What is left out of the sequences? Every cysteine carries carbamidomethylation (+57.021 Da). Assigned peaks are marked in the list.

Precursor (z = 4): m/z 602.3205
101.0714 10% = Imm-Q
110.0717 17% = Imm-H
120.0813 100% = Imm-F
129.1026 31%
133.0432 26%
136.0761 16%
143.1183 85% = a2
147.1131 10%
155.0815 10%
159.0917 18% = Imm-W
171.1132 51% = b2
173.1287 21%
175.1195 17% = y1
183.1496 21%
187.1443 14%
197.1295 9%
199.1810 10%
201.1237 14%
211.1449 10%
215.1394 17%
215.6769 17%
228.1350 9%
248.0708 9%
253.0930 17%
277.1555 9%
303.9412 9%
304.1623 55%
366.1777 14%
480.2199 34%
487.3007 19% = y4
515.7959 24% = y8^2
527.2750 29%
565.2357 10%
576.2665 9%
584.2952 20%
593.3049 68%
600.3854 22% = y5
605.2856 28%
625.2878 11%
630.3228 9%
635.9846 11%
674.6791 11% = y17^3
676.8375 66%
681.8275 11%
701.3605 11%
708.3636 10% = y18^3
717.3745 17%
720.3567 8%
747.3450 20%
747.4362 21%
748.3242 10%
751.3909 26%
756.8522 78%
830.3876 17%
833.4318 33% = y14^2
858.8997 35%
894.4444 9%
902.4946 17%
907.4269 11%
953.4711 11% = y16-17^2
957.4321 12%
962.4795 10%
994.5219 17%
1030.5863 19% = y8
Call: AVLTVQEPHDGTQPWFISKPR [strong, 90%]
PTMs: none
Molecular formula: C110H168N30O31
Mass error: +1.5 ppm
Explained intensity: 31%
Backbone bonds with an ion: 8 of 20
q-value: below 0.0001
From protein: Myosin light chain kinase, smooth muscle (Mylk, Q6PDN3)
Location: 696-716
Stretches of unproven order: A1-V2, V5-E7, P8-Q13, P14-F16, S18-P20
Likely interfering peptide: DHINLPGFCGQNPLRGPNDER (4+, m/z 602.29): 253.0930 = b2 | 304.1623 = y2 | 366.1777 = b3 | 480.2199 = b4 | 593.3049 = b5 | 894.4444 = b8

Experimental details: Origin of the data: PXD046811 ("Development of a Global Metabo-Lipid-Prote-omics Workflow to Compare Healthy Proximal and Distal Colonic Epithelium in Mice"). Taxonomy: Mus musculus. Recorded for this sample: genotype: wild type; health: healthy. The proteins were cleaved with trypsin. Fragmentation: HCD; instrument: Q Exactive HF-X.